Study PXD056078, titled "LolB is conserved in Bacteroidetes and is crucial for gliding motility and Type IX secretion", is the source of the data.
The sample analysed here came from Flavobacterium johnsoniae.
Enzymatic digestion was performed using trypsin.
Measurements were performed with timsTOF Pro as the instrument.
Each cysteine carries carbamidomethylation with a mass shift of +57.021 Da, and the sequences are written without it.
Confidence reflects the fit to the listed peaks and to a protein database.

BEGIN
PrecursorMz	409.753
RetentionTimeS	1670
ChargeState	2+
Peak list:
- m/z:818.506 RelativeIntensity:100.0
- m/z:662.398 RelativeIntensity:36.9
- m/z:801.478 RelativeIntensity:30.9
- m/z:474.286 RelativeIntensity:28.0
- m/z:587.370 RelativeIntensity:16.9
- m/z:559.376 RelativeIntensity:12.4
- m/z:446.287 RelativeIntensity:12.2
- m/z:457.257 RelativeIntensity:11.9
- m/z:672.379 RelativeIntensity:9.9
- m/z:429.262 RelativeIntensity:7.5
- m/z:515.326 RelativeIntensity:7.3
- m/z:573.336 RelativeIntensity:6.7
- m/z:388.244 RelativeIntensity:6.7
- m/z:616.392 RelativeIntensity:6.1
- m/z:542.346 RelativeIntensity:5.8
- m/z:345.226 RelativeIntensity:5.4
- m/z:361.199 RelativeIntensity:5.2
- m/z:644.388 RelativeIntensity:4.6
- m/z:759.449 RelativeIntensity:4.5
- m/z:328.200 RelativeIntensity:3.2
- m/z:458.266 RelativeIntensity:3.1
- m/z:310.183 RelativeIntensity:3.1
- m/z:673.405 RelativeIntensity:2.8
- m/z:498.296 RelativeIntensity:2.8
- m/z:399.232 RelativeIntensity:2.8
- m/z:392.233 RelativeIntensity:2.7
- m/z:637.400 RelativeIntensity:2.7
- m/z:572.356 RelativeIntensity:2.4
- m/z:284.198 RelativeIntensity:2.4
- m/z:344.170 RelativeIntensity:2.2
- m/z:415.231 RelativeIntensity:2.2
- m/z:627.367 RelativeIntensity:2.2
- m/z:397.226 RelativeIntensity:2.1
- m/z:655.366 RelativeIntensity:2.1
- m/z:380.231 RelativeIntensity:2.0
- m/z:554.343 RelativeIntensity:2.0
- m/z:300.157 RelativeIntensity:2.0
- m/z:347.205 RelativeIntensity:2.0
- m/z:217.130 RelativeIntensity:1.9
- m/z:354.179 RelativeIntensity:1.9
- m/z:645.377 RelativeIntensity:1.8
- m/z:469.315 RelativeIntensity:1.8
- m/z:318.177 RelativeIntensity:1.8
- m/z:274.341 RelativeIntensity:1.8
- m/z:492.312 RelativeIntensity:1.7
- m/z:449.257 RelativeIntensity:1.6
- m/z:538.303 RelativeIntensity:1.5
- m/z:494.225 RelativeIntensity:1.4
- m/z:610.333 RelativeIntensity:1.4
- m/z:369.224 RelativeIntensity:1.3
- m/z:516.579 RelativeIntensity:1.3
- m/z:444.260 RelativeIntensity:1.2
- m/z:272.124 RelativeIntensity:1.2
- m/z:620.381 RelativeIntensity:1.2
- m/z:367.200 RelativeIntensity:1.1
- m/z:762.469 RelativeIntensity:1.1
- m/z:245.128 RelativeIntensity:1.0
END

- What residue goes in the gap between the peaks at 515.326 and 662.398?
  Gap 147.072: phenylalanine (F), residue mass 147.068.

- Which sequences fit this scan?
  RFGLLGR
Reliability: 99%

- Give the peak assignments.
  {"345.226": "y3", "515.326": "y5", "662.398": "y6", "361.199": "b3", "474.286": "b4", "587.370": "b5", "644.388": "b6", "328.200": "y3-NH3", "498.296": "y5-NH3", "645.377": "y6-NH3", "344.170": "b3-NH3", "457.257": "b4-NH3", "627.367": "b6-NH3", "446.287": "a4", "559.376": "a5", "616.392": "a6", "818.506": "prec", "284.198": "int. GLL"}